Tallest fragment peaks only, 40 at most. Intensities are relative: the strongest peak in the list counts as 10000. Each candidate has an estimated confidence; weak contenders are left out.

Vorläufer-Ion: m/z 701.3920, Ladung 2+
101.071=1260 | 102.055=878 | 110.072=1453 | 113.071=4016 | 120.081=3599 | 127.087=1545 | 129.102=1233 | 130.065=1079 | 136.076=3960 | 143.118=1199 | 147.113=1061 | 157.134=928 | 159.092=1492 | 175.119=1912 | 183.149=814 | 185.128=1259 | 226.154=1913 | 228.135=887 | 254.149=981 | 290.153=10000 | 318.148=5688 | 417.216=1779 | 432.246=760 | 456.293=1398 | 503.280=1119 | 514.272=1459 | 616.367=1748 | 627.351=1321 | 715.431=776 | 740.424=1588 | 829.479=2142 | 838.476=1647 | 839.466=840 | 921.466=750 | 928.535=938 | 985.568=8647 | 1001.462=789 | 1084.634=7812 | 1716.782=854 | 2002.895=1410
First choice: (cam)-M(ox)LVGVNVLADAVK (moderate)
Neutral mass: 1400.769 Da
Ions assigned:
147.113 → y1+
432.246 → y4+
503.280 → y5+
616.367 → y6+
715.431 → y7+
829.479 → y8+
928.535 → y9+
985.568 → y10+
1084.634 → y11+
318.148 → b2+
417.216 → b3+
129.102 → y1-H2O+
254.149 → b2-CH4SO+
290.153 → a2+
157.134 → int. LA-CO
185.128 → int. LA

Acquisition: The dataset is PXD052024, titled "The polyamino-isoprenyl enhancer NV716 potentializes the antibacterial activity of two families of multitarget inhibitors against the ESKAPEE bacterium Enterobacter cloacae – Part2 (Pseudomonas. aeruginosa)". Source organism: Pseudomonas aeruginosa BWHPSA046. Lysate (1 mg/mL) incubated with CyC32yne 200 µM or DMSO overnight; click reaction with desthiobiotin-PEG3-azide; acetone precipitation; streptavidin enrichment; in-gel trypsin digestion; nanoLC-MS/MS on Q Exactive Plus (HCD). Conditions of this sample: strain: PAO1; material: total cell lysate; extract: streptavidin enrichment of desthiobiotin-clicked proteins. Cleavage enzyme: trypsin. The mass spectrometer used for acquisition was Q Exactive Plus. Fragments with a clear isotope pattern were recalculated as singly charged ions.